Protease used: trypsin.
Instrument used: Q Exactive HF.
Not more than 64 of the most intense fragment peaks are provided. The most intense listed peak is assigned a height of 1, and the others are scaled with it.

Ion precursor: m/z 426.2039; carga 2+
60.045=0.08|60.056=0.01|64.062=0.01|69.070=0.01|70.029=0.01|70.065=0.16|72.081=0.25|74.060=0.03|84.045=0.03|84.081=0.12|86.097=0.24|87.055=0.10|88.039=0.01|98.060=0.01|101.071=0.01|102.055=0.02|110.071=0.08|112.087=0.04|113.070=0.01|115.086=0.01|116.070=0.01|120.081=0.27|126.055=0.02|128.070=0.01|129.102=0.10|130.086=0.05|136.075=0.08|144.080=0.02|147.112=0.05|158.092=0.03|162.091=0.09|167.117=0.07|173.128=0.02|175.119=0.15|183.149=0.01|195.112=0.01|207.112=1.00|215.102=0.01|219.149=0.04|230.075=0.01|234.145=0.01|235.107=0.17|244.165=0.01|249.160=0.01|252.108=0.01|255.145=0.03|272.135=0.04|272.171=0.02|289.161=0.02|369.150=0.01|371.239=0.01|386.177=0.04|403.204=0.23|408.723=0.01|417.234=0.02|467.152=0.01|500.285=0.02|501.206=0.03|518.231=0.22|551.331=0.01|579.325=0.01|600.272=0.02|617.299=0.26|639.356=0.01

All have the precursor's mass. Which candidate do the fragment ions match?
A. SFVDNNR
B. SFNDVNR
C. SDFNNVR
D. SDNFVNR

The answer is SFVDNNR, option A.

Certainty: 0.99
Fragment ions: a1 (60.045); immonium V (72.081); immonium N (87.055); immonium D (88.039); immonium R-NH3 (112.087); immonium F (120.081); y1-NH3 (158.092); y1 (175.119); a2 (207.112); int VD (215.102); int DN (230.075); b2 (235.107); y2-NH3 (272.135); y2 (289.161); y3-NH3 (386.177); y3 (403.204); y4-NH3 (501.206); y4 (518.231); y5-NH3 (600.272); y5 (617.299)